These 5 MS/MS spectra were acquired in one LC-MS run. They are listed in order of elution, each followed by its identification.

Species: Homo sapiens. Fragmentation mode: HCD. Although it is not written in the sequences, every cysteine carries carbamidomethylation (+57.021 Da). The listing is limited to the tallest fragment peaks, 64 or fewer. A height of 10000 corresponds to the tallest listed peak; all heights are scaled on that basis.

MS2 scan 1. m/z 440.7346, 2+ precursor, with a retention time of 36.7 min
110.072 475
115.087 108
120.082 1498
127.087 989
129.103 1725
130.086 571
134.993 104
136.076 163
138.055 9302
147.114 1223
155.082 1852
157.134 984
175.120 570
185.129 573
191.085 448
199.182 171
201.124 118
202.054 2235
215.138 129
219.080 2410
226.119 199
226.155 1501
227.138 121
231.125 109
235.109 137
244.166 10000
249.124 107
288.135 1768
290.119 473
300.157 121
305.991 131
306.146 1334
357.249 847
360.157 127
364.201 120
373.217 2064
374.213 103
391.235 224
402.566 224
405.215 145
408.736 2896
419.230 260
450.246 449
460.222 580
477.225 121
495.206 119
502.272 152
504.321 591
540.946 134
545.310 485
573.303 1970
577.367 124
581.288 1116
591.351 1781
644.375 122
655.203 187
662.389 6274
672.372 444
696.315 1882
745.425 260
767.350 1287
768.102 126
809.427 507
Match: AM(+15.99)ASFLPK (confidence 99%)
Modifications: oxidation on M2
Fragment annotation: 147.114 y1; 244.166 y2; 357.249 y3; 504.321 y4; 591.351 y5; 662.389 y6; 809.427 y7; 405.215 y7²⁺; 219.080 b2; 290.119 b3; 129.103 y1-H2O; 130.086 y1-NH3; 226.155 y2-H2O; 227.138 y2-NH3; 644.375 y6-H2O; 745.425 y7-CH4SO; 373.217 y7-CH4SO²⁺; 155.082 b2-CH4SO; 226.119 b3-CH4SO; 460.222 b5-CH4SO; 573.303 b6-CH4SO; 191.085 a2; 408.736 precursor-CH4SO²⁺; 235.109 int(SF); 288.135 int(ASF-H2O); 306.146 int(ASF); 419.230 int(ASFL); 120.082 F immonium

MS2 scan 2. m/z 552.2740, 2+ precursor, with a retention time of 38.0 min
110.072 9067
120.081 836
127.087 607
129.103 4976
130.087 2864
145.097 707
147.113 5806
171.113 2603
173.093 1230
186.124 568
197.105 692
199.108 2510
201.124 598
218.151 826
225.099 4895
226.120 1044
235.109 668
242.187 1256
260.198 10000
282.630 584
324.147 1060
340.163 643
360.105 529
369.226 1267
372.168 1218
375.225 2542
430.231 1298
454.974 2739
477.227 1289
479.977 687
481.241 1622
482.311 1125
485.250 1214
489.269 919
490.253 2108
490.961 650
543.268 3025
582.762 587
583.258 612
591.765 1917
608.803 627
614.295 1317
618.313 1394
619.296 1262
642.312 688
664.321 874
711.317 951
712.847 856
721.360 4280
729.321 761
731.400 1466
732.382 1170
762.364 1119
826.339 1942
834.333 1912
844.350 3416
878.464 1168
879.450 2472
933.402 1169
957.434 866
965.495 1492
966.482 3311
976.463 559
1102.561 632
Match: HSFLEN(+0.98)DLK (confidence 99%)
Modifications: deamidation on N6
Fragment annotation: 147.113 y1; 260.198 y2; 375.225 y3; 490.253 y4; 619.296 y5; 732.382 y6; 879.450 y7; 966.482 y8; 225.099 b2; 372.168 b3; 485.250 b4; 614.295 b5; 729.321 b6; 844.350 b7; 957.434 b8; 129.103 y1-H2O; 130.087 y1-NH3; 242.187 y2-H2O; 711.317 b6-H2O; 826.339 b7-H2O; 197.105 a2; 543.268 precursor-H2O²⁺; 235.109 int(SF); 360.105 int(EN(+0.98)D); 110.072 H immonium; 120.081 F immonium

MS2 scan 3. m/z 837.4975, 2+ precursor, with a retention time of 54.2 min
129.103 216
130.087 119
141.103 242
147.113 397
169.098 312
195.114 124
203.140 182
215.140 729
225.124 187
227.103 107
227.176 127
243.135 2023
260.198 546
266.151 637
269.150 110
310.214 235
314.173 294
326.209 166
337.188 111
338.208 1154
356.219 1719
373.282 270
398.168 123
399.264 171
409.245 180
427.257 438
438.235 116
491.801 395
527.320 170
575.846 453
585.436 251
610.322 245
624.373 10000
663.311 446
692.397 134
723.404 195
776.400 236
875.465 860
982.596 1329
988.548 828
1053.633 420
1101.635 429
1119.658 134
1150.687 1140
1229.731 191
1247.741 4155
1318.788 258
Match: ELLAPPAPGQDLVILK (confidence 99%)
Modifications: none
Fragment annotation: 147.113 y1; 260.198 y2; 373.282 y3; 585.436 y5; 982.596 y9; 491.801 y9²⁺; 1053.633 y10; 527.320 y10²⁺; 1150.687 y11; 575.846 y11²⁺; 1247.741 y12; 624.373 y12²⁺; 1318.788 y13; 243.135 b2; 356.219 b3; 427.257 b4; 692.397 b7; 129.103 y1-H2O; 130.087 y1-NH3; 1229.731 y12-H2O; 225.124 b2-H2O; 338.208 b3-H2O; 409.245 b4-H2O; 215.140 a2; 399.264 a4; 141.103 int(AP-CO); 169.098 int(AP); 195.114 int(PP); 227.176 int(LL); 266.151 int(APP); 337.188 int(APPA); 398.168 int(PGQD); 610.322 int(PGQDLV)

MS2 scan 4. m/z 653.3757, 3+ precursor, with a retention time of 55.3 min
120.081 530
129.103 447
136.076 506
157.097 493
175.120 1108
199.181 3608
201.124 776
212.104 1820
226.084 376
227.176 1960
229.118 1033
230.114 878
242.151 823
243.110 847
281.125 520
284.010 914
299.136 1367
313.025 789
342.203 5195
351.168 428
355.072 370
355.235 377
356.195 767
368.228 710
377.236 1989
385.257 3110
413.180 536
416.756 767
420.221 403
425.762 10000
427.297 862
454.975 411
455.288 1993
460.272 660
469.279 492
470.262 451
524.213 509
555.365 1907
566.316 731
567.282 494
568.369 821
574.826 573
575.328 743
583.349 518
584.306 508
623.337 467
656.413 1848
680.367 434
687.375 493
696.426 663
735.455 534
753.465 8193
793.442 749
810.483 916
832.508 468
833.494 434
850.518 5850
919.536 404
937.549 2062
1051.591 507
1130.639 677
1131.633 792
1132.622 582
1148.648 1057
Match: LLDLLQNPNSPPTGIPLR (confidence 99%)
Modifications: none
Fragment annotation: 175.120 y1; 385.257 y3; 555.365 y5; 656.413 y6; 753.465 y7; 377.236 y7²⁺; 850.518 y8; 425.762 y8²⁺; 937.549 y9; 469.279 y9²⁺; 1051.591 y10; 1148.648 y11; 574.826 y11²⁺; 227.176 b2; 342.203 b3; 455.288 b4; 568.369 b5; 696.426 b6; 810.483 b7; 368.228 y3-NH3; 735.455 y7-H2O; 832.508 y8-H2O; 833.494 y8-NH3; 416.756 y8-H2O²⁺; 919.536 y9-H2O; 460.272 y9-H2O²⁺; 1130.639 y11-H2O; 566.316 y11-NH3²⁺; 623.337 y12-NH3²⁺; 793.442 b7-NH3; 199.181 a2; 201.124 int(LD-CO); 212.104 int(NP); 229.118 int(LD); 242.151 int(LQ); 243.110 int(QN); 281.125 int(PNS-H2O); 299.136 int(PNS); 355.235 int(LLQ); 356.195 int(LQN); 413.180 int(NPNS); 470.262 int(DLLQ); 575.328 y11²⁺ iso1; 1131.633 y11-H2O iso1

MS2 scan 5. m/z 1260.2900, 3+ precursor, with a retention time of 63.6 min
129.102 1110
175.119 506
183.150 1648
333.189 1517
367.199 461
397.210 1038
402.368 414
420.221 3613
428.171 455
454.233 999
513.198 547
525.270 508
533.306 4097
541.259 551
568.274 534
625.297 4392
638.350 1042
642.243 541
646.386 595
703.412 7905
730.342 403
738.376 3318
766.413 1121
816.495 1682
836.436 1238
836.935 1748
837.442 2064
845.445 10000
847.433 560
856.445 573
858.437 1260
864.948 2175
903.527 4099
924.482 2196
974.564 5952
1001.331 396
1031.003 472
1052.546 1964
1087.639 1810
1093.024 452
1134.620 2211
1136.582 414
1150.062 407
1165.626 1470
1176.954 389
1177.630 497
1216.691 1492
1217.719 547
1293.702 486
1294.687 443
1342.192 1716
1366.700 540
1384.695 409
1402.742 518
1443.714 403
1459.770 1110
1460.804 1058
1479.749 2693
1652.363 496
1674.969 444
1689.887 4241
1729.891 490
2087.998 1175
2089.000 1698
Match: GAQQLMDMVRCQQRNCIPIGEQLQSVLGNSGYK (confidence 90%)
Modifications: only the fixed ones
Fragment annotation: 367.199 y3; 454.233 y4; 568.274 y5; 625.297 y6; 738.376 y7; 837.442 y8; 924.482 y9; 1052.546 y10; 1165.626 y11; 1479.749 y14; 1689.887 y16; 845.445 y16²⁺; 129.102 y1-H2O; 836.436 y16-H2O²⁺; 836.935 y16-NH3²⁺; 397.210 int(PIGE); 525.270 int(PIGEQ); 638.350 int(PIGEQL)